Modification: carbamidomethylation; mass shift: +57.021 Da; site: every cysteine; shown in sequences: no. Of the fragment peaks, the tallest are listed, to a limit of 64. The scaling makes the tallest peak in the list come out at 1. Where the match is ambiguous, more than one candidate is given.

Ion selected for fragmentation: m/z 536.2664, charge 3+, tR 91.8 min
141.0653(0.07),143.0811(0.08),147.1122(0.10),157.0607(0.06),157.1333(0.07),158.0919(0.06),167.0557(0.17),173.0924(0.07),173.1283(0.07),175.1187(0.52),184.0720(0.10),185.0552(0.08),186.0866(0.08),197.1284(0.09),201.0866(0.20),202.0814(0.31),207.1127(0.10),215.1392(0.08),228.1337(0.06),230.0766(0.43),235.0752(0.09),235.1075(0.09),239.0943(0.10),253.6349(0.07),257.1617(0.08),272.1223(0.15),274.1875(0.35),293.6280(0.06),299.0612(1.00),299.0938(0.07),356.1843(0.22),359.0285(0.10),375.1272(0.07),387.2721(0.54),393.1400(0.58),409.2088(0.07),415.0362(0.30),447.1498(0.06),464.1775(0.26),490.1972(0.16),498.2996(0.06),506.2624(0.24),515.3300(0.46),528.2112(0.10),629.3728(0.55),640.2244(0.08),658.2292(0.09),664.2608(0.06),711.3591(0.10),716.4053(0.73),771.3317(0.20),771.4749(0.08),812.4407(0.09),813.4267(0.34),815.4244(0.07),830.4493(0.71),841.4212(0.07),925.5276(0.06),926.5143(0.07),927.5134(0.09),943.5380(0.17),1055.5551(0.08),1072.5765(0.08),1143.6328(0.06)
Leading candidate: NDYAAELNSNQLVR
Reliability: very high
Alternatives: none
Mass error: +1.7 ppm
Share of listed intensity explained: 63%
Cleavages seen: 12 of 13
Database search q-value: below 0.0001
Protein: Uncharacterized protein (Bd3604, Q6MHE5)
Location: 142-155
Organism: Bdellovibrio bacteriovorus
Neutral mass: 1605.777 Da
Residues whose order the peaks leave open: N1-D2
Assigned peaks: 143.08 [internal AA] | 158.09 [y1-NH3] | 173.09 [internal AE-CO] | 175.12 [y1] | 201.09 [internal AE] | 202.08 [a2] | 207.11 [internal YA-CO] | 228.13 [internal LN] | 230.08 [b2] | 235.11 [internal YA] | 257.16 [y2-NH3] | 272.12 [internal AAE] | 274.19 [y2] | 375.13 [b3-H2O] | 387.27 [y3] | 393.14 [b3] | 447.15 [b4-NH3] | 464.18 [b4] | 498.30 [y4-NH3] | 515.33 [y4] | 629.37 [y5] | 664.26 [b6] | 716.41 [y6] | 812.44 [y7-H2O] | 813.43 [y7-NH3] | 830.45 [y7] | 925.53 [y8-H2O] | 926.51 [y8-NH3] | 943.54 [y8] | 1055.56 [y9-NH3] | 1072.58 [y9]

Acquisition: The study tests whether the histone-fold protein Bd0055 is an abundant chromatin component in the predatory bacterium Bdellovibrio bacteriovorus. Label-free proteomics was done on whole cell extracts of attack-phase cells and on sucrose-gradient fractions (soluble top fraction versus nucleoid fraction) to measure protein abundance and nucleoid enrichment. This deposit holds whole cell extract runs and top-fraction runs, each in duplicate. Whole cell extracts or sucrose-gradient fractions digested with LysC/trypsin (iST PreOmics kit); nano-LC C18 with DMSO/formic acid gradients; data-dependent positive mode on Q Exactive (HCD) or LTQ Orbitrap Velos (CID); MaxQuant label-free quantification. Conditions of this sample: organism: Bdellovibrio bacteriovorus; material: cells; extract: whole cell extract; method: Q Exactive, HCD, 120 min gradient. Peptides were generated by digestion with trypsin. The method of fragmentation was HCD.